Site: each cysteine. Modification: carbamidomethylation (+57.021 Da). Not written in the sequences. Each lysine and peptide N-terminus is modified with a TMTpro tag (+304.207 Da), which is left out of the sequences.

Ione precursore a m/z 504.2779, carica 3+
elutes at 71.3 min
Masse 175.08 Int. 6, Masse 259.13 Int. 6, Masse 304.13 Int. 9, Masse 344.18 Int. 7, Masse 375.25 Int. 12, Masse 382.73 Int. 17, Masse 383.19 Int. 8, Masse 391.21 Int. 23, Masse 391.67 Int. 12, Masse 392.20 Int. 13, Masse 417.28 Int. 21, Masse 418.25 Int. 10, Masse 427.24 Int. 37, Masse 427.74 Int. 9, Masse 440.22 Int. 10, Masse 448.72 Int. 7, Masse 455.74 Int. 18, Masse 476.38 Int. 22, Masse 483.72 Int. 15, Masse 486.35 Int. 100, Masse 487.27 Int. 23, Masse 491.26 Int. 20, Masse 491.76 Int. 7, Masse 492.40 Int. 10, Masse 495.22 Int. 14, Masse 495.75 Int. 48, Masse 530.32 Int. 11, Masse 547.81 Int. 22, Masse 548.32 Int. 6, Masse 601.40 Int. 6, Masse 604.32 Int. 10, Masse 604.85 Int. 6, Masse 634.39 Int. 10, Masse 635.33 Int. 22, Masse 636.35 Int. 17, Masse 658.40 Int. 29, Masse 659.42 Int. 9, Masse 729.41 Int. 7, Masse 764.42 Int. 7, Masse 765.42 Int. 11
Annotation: 175.08 = y1 | 304.13 = y2 | 417.28 = y3 | 427.24 = b6²⁺ | 455.74 = b7²⁺ | 491.26 = b8²⁺ | 530.32 = y4 | 547.81 = b9²⁺ | 601.40 = y5 | 604.32 = b10²⁺ | 635.33 = b4 | 658.40 = y6 | 659.42 = y6 13C | 729.41 = y7 | 764.42 = b5-H2O
Peptide: DGGTFAGALIER
Match probability: 0.99
Modified residues: only the fixed ones
Calculated mass: 1509.8112 Da
Precursor mass error: +0.4 ppm
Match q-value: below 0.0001
From protein: Desferrioxamine E biosynthesis protein DesD, Siderophore synthetase superfamily, group C, Siderophore synthetase component, ligase (KY5_2924, A0A291Q8I5)
Organism: Streptomyces formicae
Neutral mass: 1509.812 Da

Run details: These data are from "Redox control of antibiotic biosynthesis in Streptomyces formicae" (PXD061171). The sample originates from Streptomyces formicae. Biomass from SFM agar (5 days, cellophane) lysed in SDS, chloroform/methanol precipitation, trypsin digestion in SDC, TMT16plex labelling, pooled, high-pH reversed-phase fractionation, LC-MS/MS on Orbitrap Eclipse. Sample details: material: whole-cell biomass; medium: SFM agar; time: 5 days growth. Enzyme used for proteolysis: trypsin. Data were collected with CID fragmentation on Orbitrap Eclipse. Fragment masses are of low resolution, good to about 0.5 m/z.